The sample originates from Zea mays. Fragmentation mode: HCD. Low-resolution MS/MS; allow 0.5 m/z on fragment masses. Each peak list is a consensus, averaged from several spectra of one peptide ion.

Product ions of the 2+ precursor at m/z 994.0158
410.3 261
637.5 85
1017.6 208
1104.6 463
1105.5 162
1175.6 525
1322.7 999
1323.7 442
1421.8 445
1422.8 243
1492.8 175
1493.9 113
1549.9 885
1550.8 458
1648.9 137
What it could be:
1. LGPAVGAVFASTGEGQEAAVR [probable]
Modified residues: none | Bond coverage: 8 of 20 | Order not shown by the fragments: L1-A4, T12-R21
Ion assignments: 1017.6 -> y(10) | 1104.6 -> y(11) | 1175.6 -> y(12) | 1322.7 -> y(13) | 1421.8 -> y(14) | 1492.8 -> y(15) | 1549.9 -> y(16) | 1648.9 -> y(17) | 410.3 -> a(5) | 637.5 -> a(8) | 1105.5 -> y(11) 13C | 1323.7 -> y(13) 13C | 1422.8 -> y(14) 13C | 1493.9 -> y(15) 13C | 1550.8 -> y(16) 13C